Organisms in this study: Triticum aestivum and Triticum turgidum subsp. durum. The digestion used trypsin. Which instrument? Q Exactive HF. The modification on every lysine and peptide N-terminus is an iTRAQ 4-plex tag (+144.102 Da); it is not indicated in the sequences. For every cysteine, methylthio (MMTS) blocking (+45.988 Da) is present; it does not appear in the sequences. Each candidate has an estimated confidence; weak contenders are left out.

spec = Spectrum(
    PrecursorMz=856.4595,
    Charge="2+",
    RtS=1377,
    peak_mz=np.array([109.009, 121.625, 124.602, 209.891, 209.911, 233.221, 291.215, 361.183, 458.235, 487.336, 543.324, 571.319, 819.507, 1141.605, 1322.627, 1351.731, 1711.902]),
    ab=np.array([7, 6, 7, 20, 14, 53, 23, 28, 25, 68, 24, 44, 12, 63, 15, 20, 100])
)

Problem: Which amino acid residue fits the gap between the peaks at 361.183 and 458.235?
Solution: The separation is 97.052, consistent with proline (P) at residue mass 97.053.

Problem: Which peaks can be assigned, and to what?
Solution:
291.215,y1 +K
487.336,y3 +PV
1351.731,y11
361.183,b2 +SE
458.235,b3 +P
571.319,b4 +I
1322.627,b11
543.324,a4
1711.902,p

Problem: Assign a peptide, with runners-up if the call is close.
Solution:
1. SEPIPEANNEPVK (almost certain)

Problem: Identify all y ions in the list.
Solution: y1, y3 and y11.

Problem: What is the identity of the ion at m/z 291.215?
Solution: Identity of m/z 291.215: y1 - the last residue (K), charge 1+.

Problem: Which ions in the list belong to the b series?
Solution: b2, b3, b4 and b11.

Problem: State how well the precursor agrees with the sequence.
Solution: From the calculated m/z, 856.4589, an error of +0.7 ppm follows.